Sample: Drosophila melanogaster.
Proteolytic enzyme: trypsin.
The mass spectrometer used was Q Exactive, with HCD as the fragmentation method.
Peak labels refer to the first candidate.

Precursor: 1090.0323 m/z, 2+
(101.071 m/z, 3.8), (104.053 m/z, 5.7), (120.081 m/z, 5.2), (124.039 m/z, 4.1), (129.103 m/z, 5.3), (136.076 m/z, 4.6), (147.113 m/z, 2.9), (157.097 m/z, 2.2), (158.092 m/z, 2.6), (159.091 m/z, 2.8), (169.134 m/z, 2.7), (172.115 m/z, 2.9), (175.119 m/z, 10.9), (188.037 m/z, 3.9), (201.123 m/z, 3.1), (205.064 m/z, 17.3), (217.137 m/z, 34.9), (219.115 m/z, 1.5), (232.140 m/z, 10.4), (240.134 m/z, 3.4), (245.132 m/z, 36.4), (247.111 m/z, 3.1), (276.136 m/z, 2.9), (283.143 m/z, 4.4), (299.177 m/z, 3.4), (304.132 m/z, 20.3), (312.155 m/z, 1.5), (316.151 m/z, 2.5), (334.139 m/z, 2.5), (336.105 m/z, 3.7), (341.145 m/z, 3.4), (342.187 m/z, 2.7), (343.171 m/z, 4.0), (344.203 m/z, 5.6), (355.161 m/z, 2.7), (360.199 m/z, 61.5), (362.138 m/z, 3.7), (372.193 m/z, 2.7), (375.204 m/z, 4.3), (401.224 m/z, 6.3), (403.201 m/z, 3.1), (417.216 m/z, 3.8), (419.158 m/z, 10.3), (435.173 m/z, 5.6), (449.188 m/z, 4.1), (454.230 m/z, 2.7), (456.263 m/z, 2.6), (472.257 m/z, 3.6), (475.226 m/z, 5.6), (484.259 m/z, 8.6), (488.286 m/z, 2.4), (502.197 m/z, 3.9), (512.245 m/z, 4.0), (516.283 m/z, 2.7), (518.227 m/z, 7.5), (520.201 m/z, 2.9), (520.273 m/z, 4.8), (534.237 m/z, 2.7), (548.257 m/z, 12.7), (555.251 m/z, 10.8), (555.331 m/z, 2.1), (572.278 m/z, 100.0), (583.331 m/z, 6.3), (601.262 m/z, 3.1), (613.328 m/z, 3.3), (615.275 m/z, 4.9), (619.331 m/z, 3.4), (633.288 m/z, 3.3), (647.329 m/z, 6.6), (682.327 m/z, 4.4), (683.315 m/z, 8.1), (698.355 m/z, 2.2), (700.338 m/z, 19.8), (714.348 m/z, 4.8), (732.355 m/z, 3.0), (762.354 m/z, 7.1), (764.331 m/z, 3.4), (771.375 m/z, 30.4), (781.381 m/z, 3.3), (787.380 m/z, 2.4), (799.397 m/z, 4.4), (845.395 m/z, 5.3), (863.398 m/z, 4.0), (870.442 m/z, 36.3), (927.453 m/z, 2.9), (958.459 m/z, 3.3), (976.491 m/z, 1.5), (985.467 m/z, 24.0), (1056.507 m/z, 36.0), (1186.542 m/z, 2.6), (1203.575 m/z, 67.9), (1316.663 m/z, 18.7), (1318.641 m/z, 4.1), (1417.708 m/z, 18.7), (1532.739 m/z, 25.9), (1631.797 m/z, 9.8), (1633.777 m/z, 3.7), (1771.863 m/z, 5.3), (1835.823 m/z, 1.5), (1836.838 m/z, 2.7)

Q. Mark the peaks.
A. 101.07 imm. Q | 104.05 imm. M | 120.08 imm. F | 129.10 VG-CO internal | 157.10 VG internal | 158.09 y1-NH3 | 175.12 y1 | 205.06 GM(ox) internal | 217.14 a2 | 219.12 M(ox)V-CO internal | 232.14 y2 | 245.13 b2 | 247.11 M(ox)V internal | 304.13 VGM(ox) internal | 316.15 VDT internal | 334.14 FAD internal | 341.15 QPD internal | 342.19 y3-H2O | 343.17 y3-NH3 | 344.20 b3 | 360.20 y3 | 362.14 M(ox)VD internal | 401.22 b4 | 403.20 VGM(ox)V internal | 417.22 LVGM(ox) internal | 419.16 GM(ox)VD internal | 475.23 y4 | 484.26 b5-CH4SO | 548.26 b5 | 555.25 y5-NH3 | 572.28 y5 | 583.33 b6-CH4SO | 619.33 a6 | 647.33 b6 | 682.33 y6-H2O | 683.32 y6-NH3 | 698.36 b7-CH4SO | 700.34 y6 | 762.35 b7 | 771.38 y7 | 799.40 b8-CH4SO | 845.40 b8-H2O | 863.40 b8 | 870.44 y8 | 976.49 b9 | 985.47 y9 | 1056.51 y10 | 1186.54 y11-NH3 | 1203.58 y11 | 1316.66 y12 | 1417.71 y13 | 1532.74 y14 | 1631.80 y15 | 1771.86 y17-CH4SO

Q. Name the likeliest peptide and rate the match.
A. {"MLVGM(ox)VDTIFADVAQPDQGR": 0.99}

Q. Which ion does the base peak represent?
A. m/z 572.278: y5, the last 5 residues (PDQGR), charge 1+.

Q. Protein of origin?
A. rRNA 2'-O-methyltransferase fibrillarin (Fib, Q9W1V3), residues 250 to 269.

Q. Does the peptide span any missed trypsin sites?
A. No site was missed.

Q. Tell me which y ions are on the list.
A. y1, y2, y3, y4, y5, y6, y7, y8, y9, y10, y11, y12, y13, y14 and y15.